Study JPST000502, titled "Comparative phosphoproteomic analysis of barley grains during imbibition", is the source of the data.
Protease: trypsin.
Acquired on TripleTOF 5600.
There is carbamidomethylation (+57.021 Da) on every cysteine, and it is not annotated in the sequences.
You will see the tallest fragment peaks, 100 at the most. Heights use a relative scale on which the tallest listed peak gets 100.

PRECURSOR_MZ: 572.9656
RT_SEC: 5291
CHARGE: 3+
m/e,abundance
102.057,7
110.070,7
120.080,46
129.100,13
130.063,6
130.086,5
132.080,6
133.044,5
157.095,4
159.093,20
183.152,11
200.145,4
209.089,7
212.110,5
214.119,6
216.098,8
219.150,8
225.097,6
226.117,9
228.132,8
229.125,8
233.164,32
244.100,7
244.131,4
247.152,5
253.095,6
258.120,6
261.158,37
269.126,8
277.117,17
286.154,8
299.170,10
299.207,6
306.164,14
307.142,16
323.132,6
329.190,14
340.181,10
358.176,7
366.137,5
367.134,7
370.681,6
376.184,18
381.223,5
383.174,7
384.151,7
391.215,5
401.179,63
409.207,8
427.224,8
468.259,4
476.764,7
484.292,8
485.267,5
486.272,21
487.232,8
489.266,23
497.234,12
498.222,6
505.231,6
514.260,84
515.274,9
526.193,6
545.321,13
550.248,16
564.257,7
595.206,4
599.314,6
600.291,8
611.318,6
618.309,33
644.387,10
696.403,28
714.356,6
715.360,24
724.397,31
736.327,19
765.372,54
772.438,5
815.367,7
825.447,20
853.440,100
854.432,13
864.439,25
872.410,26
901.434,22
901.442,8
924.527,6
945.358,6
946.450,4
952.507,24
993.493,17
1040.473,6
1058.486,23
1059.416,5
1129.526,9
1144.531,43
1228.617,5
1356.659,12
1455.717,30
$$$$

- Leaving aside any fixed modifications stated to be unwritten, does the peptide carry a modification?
  The answer is no.

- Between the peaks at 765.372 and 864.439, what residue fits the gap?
  The spacing comes out at 99.067. That corresponds to valine (V), residue mass 99.068.

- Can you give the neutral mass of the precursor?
  The expression (m/z − 1.00728) × 3 evaluates to 1715.875 Da.

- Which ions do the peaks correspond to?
  261.158 y2 +NK; 376.184 y3 +D; 489.266 y4 +L; 618.309 y5 +E; 765.372 y6 +F; 864.439 y7 +V; 993.493 y8 +E; 286.154 b2 +ER; 401.179 b3 +D; 514.260 b4 +I; 611.318 b5 +P; 306.164 b5++; 724.397 b6 +I; 853.440 b7 +E; 427.224 b7++; 952.507 b8 +V; 476.764 b8++; 1228.617 b10 +FE; 129.100 y1-H2O; 130.086 y1-NH3; 244.131 y2-NH3; 358.176 y3-H2O; 600.291 y5-H2O; 269.126 b2-NH3; 383.174 b3-H2O; 384.151 b3-NH3; 497.234 b4-NH3; 696.403 a6; 825.447 a7; 277.117 internal-FE; 505.231 internal-EVFE; 120.080 imm F

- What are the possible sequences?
  ERDIPIEVFELDNK
How sure: 95%
Next best: none in contention
Probably mixed in: LFVGGLAWGTDDHSLK, charge 3, m/z 572.63; its peaks: 599.314 y5; 872.410 y8; 1058.486 y9; 1129.526 y10; 1356.659 y13; 1455.717 y14